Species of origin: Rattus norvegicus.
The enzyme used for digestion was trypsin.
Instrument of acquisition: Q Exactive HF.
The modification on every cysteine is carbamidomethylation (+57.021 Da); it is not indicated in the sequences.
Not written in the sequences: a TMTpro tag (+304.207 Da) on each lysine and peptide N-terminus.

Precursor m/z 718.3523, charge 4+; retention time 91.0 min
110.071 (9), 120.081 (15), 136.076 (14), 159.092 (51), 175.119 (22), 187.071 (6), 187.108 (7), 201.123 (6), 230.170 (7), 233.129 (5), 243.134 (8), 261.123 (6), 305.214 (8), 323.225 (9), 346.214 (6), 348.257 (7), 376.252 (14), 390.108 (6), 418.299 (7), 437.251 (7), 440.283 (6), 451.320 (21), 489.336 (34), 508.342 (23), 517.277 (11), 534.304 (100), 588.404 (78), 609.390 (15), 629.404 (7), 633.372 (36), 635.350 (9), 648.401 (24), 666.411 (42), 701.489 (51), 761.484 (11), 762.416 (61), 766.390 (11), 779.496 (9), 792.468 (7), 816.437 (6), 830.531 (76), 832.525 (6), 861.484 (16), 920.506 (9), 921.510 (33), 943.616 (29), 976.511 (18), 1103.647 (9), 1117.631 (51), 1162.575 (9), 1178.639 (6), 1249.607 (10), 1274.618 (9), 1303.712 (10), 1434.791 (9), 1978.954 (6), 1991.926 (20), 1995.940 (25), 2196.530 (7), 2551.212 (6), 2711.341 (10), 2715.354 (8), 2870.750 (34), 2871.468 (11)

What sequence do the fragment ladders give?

The uncharged mass of the precursor at m/z 718.3523 (4+) is 2869.380 Da.

The y-ion series, read from the C-terminus, with a start of 19.018 (water plus a proton):
y1 175.119: +156.101 = R
y3 437.251: +262.132 = a gap (could be V + Y, in either order)
y4 534.304: +97.053 = P
y5 633.372: +99.068 = V
y6 762.416: +129.044 = E
y7 861.484: +99.068 = V
y8 976.511: +115.027 = D
y 1162.575: +186.064 = a gap (could be W, or A + D, or E + G, in either order)
y 1249.607: +87.032 = S
Remainder from the last y ion to MH+: 1620.78 = residues not identified by this step

Here is the b series, read from the N-terminus and starting from a proton (1.007):
b1 376.252: +375.245 = A with the terminal +304.21
b2 489.336: +113.084 = L/I
b3 588.404: +99.068 = V
b4 701.489: +113.085 = L/I
b5 830.531: +129.042 = E
b6 943.616: +113.085 = L/I
b7 1103.647: +160.031 = C(+57.02)

Across the two ladders, b 1103.647 to the complement of y 1249.607: 518.14 = residues not identified by this step

That gives ALVLELC(518.14 Da)S(186.064 Da)DVEVP(262.132 Da)R; these steps do not settle the rest. Leu and Ile weigh the same, so both are written L.

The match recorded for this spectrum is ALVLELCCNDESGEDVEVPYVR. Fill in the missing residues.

- C(+57.02)NDE: calculated 518.143, observed 518.14
- GE: calculated 186.064, observed 186.064
- YV: calculated 262.132, observed 262.132
The whole peptide comes to 2869.380 Da, against 2869.380 measured.

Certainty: high
Fragment ions:
136.076 imm(Y)
175.119 y1
187.071 int(GE)
233.129 int(PY-CO)
243.134 int(LE)
261.123 int(PY)
305.214 whole tag
348.257 a1
376.252 b1
390.108 int(CND)
437.251 y3
489.336 b2
517.277 y4-NH3
534.304 y4
588.404 b3
633.372 y5
701.489 b4
762.416 y6
830.531 b5
861.484 y7
943.616 b6
976.511 y8
1103.647 b7
1162.575 y10
1249.607 y11